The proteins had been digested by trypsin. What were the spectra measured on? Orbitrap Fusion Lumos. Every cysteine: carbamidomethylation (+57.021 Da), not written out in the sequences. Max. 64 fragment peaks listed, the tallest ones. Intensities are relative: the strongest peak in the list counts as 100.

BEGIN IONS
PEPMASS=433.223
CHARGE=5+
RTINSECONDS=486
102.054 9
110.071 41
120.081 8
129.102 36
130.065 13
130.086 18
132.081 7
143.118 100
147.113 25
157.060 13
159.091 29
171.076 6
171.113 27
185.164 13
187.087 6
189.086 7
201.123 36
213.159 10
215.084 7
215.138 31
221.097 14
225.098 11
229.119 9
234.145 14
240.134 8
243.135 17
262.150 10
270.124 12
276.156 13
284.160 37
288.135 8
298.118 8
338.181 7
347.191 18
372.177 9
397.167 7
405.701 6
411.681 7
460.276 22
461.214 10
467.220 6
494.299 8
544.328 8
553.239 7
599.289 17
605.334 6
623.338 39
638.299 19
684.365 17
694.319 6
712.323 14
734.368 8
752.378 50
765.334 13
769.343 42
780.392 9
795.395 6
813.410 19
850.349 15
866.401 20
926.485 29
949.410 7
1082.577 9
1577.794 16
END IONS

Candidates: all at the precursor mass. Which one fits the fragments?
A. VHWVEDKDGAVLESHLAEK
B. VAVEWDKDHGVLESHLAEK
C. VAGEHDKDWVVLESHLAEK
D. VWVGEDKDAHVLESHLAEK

Answer: B
b and y ion matches: 7 for A, 10 for B, 8 for C and 7 for D.

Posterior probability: 99%
Peaks accounted for: 102.054 imm. E | 110.071 imm. H | 129.102 y1-H2O | 130.086 y1-NH3 | 143.118 a2 | 147.113 y1 | 159.091 imm. W | 171.113 b2 | 276.156 y2 | 338.181 SHL internal | 347.191 y3 | 460.276 y4 | 684.365 y6 | 780.392 y14-H2O++ | 795.395 y7-H2O | 813.410 y7 | 926.485 y8 | 1082.577 y10 | 1577.794 y14